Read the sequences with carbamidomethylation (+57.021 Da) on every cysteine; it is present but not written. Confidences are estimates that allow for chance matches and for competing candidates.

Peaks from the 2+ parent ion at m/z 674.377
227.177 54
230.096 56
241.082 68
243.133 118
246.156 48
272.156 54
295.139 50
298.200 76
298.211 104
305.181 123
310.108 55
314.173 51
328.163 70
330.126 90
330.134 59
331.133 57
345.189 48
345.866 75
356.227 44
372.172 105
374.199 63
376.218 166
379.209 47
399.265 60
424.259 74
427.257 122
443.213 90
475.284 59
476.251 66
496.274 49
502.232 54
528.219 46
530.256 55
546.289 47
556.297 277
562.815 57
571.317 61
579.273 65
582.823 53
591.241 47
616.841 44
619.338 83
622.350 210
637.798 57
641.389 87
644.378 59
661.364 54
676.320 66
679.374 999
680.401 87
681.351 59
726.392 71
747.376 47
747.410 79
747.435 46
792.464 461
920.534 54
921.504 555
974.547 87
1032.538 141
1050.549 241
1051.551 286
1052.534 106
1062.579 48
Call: ALIEQ[Deamidated]LGFVAASK (confidence 99%)
Mods: deamidation on Q5
Calculated mass: 1346.7446 Da
Explained intensity: 57%
Backbone bonds with an ion: 8 of 12
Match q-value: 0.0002
Source protein: 4-hydroxyphenylpyruvate dioxygenase (CCNA_02616, A0A0H3CB33)
Peak labels: int(IE) 243.133; b3 298.211; y3 305.181; y4 376.218; b4 427.257; y5 475.284; b5 556.297; y6 622.350; y7-H2O 661.364; y7 679.374; b7 726.392; y8 792.464; y9 921.504; y10-H2O 1032.538; y10 1050.549; y10 M+1 1051.551

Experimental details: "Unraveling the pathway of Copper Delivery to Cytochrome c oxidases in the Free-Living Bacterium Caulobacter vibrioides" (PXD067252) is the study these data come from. The sample was sourced from Caulobacter vibrioides NA1000. Sample conditions: strain: NA1000; material: whole cells. Digestion enzyme: trypsin. MS instrument: timsTOF Pro.